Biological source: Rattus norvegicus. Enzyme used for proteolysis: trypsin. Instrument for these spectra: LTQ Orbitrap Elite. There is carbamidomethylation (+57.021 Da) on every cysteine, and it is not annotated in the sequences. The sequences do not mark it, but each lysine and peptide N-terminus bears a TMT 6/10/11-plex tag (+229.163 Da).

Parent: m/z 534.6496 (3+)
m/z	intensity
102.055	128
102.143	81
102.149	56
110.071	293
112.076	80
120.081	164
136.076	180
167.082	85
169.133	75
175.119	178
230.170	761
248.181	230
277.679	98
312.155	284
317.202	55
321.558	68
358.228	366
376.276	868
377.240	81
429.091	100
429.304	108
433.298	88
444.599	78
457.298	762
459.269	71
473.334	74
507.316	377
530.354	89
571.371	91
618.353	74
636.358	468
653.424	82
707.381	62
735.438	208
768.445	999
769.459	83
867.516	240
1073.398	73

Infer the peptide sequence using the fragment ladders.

Precursor m/z 534.6496 at 3+ works out to 1600.927 Da neutral mass.

y series, C-terminal end first, starting from the mass of water plus a proton (19.018):
y1 376.276: +357.258 = K(+229.16)
y2 507.316: +131.040 = M
y3 636.358: +129.042 = E
Step from the last y ion to MH+: 965.58 = a stretch of undetermined residues

Series: b; read from: N-terminus; start: a proton (1.007):
b1 358.228: +357.221 = Q with the terminal +229.16
b2 457.298: +99.070 = V
b4 653.424: +196.126 = perhaps P + V (order unknown)
b5 768.445: +115.021 = D
b6 867.516: +99.071 = V

From b 867.516, y 636.358 and the neutral mass: 99.07 = V

These steps get as far as QV[196.126]DVVEMK, leaving the gaps open.

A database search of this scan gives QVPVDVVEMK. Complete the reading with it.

Gap 196.126 -> PV (196.121)
Its calculated mass is 1600.926 Da, and the precursor gives 1600.927.

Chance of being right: 0.99
Interpreted peaks:
768.45 → b5
376.28 → y1
457.30 → b2
230.17 → cleaved tag
636.36 → y3
507.32 → y2
358.23 → b1
312.16 → internal PVD
867.52 → b6
102.06 → immonium E
429.30 → a2
653.42 → b4
618.35 → y3-H2O